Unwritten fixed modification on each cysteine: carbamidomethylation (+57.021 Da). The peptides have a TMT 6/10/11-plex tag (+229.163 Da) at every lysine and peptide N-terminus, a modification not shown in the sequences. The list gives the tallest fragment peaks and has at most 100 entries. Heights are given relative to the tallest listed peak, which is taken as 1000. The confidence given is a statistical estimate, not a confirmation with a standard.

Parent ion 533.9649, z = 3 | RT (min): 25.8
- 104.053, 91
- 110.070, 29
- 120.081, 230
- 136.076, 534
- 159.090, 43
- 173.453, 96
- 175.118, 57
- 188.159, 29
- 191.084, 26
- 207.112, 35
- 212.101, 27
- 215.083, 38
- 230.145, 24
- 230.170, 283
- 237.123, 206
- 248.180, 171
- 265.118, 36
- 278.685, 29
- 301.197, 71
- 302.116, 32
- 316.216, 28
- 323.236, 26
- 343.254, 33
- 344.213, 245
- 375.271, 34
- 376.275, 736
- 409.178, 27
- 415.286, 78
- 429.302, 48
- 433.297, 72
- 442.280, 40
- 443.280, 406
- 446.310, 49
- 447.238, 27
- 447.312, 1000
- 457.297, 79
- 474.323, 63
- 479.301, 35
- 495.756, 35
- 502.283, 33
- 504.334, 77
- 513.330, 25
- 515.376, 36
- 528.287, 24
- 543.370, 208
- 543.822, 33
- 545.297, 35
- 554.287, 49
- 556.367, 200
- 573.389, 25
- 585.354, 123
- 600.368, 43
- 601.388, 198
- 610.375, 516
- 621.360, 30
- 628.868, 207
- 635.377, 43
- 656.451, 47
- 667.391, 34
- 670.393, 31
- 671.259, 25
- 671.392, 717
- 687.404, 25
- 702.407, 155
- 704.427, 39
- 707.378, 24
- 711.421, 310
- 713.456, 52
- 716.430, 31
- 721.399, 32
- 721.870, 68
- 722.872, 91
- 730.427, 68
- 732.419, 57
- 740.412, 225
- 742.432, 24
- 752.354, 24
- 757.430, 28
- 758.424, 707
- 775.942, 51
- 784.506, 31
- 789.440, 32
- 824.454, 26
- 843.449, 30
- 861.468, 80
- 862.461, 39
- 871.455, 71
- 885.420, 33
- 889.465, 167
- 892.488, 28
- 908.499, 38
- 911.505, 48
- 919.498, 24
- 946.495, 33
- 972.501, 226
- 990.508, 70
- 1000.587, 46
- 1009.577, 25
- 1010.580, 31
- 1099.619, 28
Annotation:
  447.312 y_2+
  376.275 y_1+
  671.392 b_4+
  758.424 b_5+
  136.076 imm(Y)
  610.375 y_3+
  443.280 b_2+
  711.421 y_4+
  230.170 whole tag
  344.213 b_1+
  972.501 b_7-H2O+
  740.412 b_5-H2O+
  237.123 internal-TY-CO
  556.367 b_3+
  889.465 b_6+
  104.053 imm(M)
  861.468 a_6+
  415.286 a_2+
  871.455 b_6-H2O+
  990.508 b_7+
  730.427 a_5+
  429.302 y_2-H2O+
  265.118 internal-TY
  316.216 a_1+
  824.454 y_5-H2O+
  528.287 parent-NH3+++
Proposed peptide: NVIDSMTYAK - confident, 99%
PTMs: only the fixed ones
Calculated mass: 1598.8744 Da
Share of listed intensity explained: 64%
Backbone bonds with an ion: 9 of 9
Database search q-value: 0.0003
Measured neutral mass: 1598.873 Da

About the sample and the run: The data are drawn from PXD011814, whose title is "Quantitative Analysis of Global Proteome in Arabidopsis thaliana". The sample derives from Arabidopsis thaliana. Conditions of this sample: material: seedling. Digestion enzyme: trypsin. For these measurements the instrument was Q Exactive and fragmentation was done by HCD.